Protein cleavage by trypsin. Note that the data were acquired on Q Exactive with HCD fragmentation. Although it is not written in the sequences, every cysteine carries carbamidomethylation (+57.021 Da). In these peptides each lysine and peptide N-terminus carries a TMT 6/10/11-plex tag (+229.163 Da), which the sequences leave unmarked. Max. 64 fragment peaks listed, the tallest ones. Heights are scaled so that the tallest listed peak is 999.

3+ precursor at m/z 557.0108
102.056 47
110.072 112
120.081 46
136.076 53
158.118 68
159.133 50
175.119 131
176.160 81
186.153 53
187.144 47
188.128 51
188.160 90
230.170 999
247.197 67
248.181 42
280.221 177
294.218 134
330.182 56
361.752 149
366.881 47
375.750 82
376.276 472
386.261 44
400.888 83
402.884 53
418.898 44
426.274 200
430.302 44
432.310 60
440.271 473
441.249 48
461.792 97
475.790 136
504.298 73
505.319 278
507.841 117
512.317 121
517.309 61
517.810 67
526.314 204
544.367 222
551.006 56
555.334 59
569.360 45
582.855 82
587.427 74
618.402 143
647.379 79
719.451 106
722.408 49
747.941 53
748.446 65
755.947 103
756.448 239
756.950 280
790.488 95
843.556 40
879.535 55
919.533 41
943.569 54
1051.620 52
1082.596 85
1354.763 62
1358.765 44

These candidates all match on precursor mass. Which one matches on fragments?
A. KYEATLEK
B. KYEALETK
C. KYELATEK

A. b and y ions matched to peaks: 17 for A, 12 for B and 12 for C.

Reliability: secure, 99%
Assigned peaks:
230.170 → tag ion
440.271 → b3^2+
376.276 → y1
505.319 → y2
526.314 → b5^2+
618.402 → y3
475.790 → b4^2+
294.218 → b1^2+
719.451 → y4
790.488 → y5
1082.596 → y7
375.750 → b2^2+
582.855 → b6^2+
647.379 → b7^2+
587.427 → b1
517.810 → b5-H2O^2+ isotope
517.309 → b5-H2O^2+
551.006 → parent-H2O^3+
879.535 → b3
136.076 → immonium Y
1051.620 → b5
102.056 → immonium E
919.533 → y6